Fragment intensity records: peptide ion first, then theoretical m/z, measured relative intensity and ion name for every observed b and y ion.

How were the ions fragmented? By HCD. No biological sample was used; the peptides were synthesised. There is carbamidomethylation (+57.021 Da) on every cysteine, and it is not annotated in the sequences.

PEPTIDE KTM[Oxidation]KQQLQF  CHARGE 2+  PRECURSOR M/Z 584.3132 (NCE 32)
166.086 29 y1
230.150 17 b2
294.145 78 y2
317.173 26 b5++
377.185 34 b3
381.202 25 b6++
407.229 14 y3
437.744 58 b7++
501.774 67 b8++
505.280 28 b4
535.287 18 y4
633.339 33 b5
761.397 46 b6
791.441 22 y6
874.482 100 b7
1002.540 8 b8
1039.524 38 y8

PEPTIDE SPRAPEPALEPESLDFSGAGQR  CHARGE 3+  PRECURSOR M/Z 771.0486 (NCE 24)
175.119 2 y1
185.092 1 b2
303.178 1 y2
319.666 1 b6++
341.193 1 b3
360.199 6 y3
361.683 1 y7++
368.193 5 b7++
403.711 13 b8++
412.230 3 b4
419.196 1 y8++
431.236 2 y4
460.253 29 b9++
475.738 1 y9++
488.258 12 y5
509.283 1 b5
519.254 1 y10++
524.775 38 b10++
573.301 2 b11++
575.290 16 y6
583.775 1 y11++
632.302 100 y12++
637.822 3 b12++
638.326 17 b6
681.338 4 b13++
696.823 4 y13++
722.358 15 y7
735.378 1 b7
737.880 3 b14++
753.365 1 y14++
795.394 3 b15++
806.416 19 b8
837.385 27 y8
868.928 3 b16++
912.444 2 b17++
919.500 14 b9
950.458 7 y18++
950.469 7 y9
976.473 1 b19++
1037.501 11 y10
1048.542 49 b10
1166.544 4 y11
1263.596 35 y12
1274.638 1 b12
1361.670 1 b13
1392.639 3 y13

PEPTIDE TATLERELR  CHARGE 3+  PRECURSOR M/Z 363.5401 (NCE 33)
173.092 22 b2
175.119 100 y1
287.177 17 y4++
288.203 22 y2
351.698 11 y5++
408.240 23 y6++
458.764 87 y7++
494.283 58 y8++
672.367 3 b6
702.389 4 y5

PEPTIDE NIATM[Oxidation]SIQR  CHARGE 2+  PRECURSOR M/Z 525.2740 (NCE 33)
175.119 8 y1
228.134 35 b2
299.171 11 b3
303.178 6 y2
325.668 1 y5++
376.192 4 y6++
400.219 1 b4
411.711 1 y7++
416.262 3 y3
468.253 1 y8++
503.294 17 y4
634.286 1 b6
650.329 13 y5
751.377 35 y6
822.414 100 y7
935.498 1 y8

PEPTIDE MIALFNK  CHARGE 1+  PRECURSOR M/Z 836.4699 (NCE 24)
147.113 19 y1
261.156 97 y2
316.169 35 b3
408.224 100 y3
429.253 28 b4
521.308 50 y4
576.321 23 b5
592.345 50 y5

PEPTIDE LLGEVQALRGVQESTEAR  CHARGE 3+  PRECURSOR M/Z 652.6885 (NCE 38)
175.119 11 y1
227.175 12 b2
246.156 26 y2
282.143 1 y5++
284.197 5 b3
375.199 2 y3
413.239 2 b4
476.246 2 y4
512.308 1 b5
563.278 9 y5
566.789 3 y10++
623.331 4 y11++
658.849 10 y12++
692.321 3 y6
711.404 1 b7
722.879 24 y13++
772.413 29 y14++
820.380 6 y7
836.934 8 y15++
865.445 100 y16++
919.448 2 y8
921.987 19 y17++
976.469 13 y9

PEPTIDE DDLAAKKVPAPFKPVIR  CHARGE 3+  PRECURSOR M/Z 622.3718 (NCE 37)
175.119 35 y1
231.061 23 b2
242.666 5 y4++
288.203 18 y2
306.713 4 y5++
344.145 33 b3
380.247 3 y6++
387.271 4 y3
415.182 17 b4
428.774 43 y7++
464.292 6 y8++
469.769 2 b9++
484.324 100 y4
486.219 8 b5
505.287 2 b10++
512.819 14 y9++
562.353 4 y10++
612.419 30 y5
626.400 3 y11++
690.448 3 y12++
691.396 1 b13++
725.966 3 y13++
742.409 10 b7
759.488 33 y6
761.485 3 y14++
841.478 12 b8
856.540 95 y7
927.577 9 y8
1009.568 4 b10
1024.630 49 y9
1123.699 5 y10
1251.794 1 y11

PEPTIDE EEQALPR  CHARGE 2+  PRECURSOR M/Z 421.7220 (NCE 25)
175.119 7 y1
259.092 7 b2
272.172 100 y2
292.679 7 y5++
357.201 1 y6++
385.256 35 y3
387.151 2 b3
456.293 60 y4
458.188 2 b4
584.352 35 y5
713.394 1 y6

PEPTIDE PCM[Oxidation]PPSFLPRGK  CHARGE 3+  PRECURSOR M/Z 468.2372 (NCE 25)
147.113 2 y1
204.134 1 y2
229.148 10 y4++
258.091 6 b2
285.690 6 y5++
359.224 4 y6++
360.235 1 y3
405.126 13 b3
451.266 4 y8++
457.288 100 y4
499.793 16 y9++
502.179 9 b4
570.372 20 y5
573.310 9 y10++
600.289 1 b10++
628.799 1 b11++
653.326 8 y11++
686.264 14 b6
717.441 16 y6
804.473 8 y7
833.332 28 b7
901.525 2 y8
946.416 1 b8
998.578 3 y9